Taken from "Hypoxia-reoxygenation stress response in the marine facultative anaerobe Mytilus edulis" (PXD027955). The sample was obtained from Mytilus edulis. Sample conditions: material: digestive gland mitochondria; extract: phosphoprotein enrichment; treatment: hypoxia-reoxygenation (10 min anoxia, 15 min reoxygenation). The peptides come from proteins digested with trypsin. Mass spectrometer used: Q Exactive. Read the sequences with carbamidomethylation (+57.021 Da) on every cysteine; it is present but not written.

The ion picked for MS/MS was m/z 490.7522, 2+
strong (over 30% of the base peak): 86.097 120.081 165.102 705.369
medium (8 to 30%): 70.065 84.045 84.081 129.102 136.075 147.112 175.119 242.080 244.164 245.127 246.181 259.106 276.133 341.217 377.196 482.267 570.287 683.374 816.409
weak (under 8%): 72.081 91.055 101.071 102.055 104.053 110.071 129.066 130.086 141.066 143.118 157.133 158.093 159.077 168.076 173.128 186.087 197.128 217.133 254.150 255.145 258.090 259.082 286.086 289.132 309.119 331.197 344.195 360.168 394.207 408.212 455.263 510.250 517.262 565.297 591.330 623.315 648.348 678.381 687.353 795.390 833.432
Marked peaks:
y1 +R: 175.119
y3 +AM: 377.196
y5 +TI: 591.330
y6 +G: 648.348
y7 +G: 705.369
y8 +Q: 833.432
b2 +FQ: 276.133
y1-NH3: 158.093
y2-NH3: 289.132
y3-NH3: 360.168
y7-H2O: 687.353
y8-NH3: 816.409
y8-H2O^2+: 408.212
b2-NH3: 259.106
GT-H2O internal: 141.066
GT internal: 159.077
immonium Q-NH3: 84.045
immonium L/I: 86.097
immonium Q: 101.071
immonium M: 104.053
immonium F: 120.081
Peptide candidates:
1. FQGGTIAMR: 99%
PTMs: none
Molecular formula: C42H69N13O12S
Theoretical neutral mass: 979.4909 Da
Error: -1.1 ppm
Explained intensity: 52%
Precursor neutral mass: 979.490 Da
Order not shown by the fragments: T5-I6, A7-M8
Probable second peptide in the scan: QGILDNPPK (2+), giving y1 147.112, b2 186.087, y2 244.164, y3 341.217, y4 455.263, y5 570.287, y6 683.374